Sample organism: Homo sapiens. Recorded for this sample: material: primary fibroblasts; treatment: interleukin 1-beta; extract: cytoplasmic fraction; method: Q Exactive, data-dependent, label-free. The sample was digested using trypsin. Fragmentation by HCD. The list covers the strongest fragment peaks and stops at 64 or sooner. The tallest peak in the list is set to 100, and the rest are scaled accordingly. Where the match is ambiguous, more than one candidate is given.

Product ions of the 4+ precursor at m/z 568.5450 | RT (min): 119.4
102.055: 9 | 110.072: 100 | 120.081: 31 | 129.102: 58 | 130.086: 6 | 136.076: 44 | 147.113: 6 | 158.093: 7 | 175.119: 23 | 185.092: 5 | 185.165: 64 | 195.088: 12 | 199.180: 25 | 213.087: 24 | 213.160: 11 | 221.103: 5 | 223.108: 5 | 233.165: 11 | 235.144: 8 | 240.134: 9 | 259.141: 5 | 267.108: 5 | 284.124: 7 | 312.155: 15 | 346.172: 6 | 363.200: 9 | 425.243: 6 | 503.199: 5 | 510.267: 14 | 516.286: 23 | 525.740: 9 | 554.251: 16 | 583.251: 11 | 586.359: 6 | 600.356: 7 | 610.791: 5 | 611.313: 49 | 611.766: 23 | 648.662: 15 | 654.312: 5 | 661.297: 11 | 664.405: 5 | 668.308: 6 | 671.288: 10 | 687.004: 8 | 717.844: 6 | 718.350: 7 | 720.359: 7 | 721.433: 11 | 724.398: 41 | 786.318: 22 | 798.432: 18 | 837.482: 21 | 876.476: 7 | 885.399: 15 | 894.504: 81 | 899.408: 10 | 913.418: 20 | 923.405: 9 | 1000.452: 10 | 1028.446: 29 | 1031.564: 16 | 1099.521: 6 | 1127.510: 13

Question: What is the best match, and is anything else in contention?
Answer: IVDC[Carbamidomethyl]RAPGELEHGLITFSTR, probability 98%

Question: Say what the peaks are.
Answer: {"Imm-E": 102.055, "Imm-H": 110.072, "Imm-F": 120.081, "y1-NH3": 158.093, "y1": 175.119, "a2": 185.165, "int(HG)": 195.088, "b2": 213.160, "y2-NH3": 259.141, "int(EH)": 267.108, "int(PGE)": 284.124, "y3-NH3": 346.172, "y3": 363.200, "int(DC[Carbamidomethyl]RA)": 503.199, "y4": 510.267, "y9++": 516.286, "y5": 611.313, "y17+++": 648.662, "y18+++": 687.004, "b13++": 717.844, "b13++ iso1": 718.350, "y6": 724.398, "y7": 837.482, "y8": 894.504, "y9": 1031.564}

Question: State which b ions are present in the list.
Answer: b2 and b13.

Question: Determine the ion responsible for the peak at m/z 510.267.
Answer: m/z 510.267 is y4: the last 4 residues (FSTR), charge 1+.